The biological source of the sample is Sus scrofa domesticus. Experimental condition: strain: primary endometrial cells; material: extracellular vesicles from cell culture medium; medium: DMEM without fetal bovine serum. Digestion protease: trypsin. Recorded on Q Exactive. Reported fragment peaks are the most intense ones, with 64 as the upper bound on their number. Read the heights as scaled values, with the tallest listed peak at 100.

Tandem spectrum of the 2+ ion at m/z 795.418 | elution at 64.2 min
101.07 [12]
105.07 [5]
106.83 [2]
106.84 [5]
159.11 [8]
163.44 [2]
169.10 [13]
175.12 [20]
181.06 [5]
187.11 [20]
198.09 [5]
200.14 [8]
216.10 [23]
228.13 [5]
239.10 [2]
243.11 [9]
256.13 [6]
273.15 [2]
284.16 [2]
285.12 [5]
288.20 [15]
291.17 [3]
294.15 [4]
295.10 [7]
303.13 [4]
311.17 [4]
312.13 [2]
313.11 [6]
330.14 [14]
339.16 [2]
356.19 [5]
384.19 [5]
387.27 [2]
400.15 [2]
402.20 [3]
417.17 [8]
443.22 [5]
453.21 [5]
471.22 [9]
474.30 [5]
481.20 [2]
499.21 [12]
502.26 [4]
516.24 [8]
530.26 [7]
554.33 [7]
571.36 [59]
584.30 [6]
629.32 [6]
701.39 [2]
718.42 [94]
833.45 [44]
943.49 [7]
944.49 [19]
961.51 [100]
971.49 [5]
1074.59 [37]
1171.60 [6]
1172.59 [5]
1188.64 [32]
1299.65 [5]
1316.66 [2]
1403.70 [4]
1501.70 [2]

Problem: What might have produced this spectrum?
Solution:
1. VSSQNIQDFPSVLR (confidence 99%)

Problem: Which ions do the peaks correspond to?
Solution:
101.07,immonium Q
159.11,a2
169.10,b2-H2O
175.12,y1
187.11,b2
198.09,internal SQ-H2O
200.14,internal NI-CO
216.10,internal SQ
228.13,internal NI
243.11,internal QN
256.13,b3-H2O
284.16,internal PSV
285.12,internal SSQ-H2O
288.20,y2
303.13,internal SSQ
312.13,internal SQN-H2O
330.14,internal SQN
356.19,internal QNI
384.19,b4-H2O
387.27,y3
402.20,b4
417.17,internal SSQN
443.22,internal SQNI
471.22,internal NIQD
474.30,y4
499.21,b5-NH3
516.24,b5
554.33,y5-NH3
571.36,y5
629.32,b6
701.39,y6-NH3
718.42,y6
833.45,y7
943.49,y8-H2O
944.49,y8-NH3
961.51,y8
1074.59,y9
1171.60,y10-NH3
1188.64,y10

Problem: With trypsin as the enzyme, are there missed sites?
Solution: Zero missed sites.

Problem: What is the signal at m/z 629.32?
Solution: m/z 629.32 = b6; the first 6 residues (VSSQNI), charge 1+.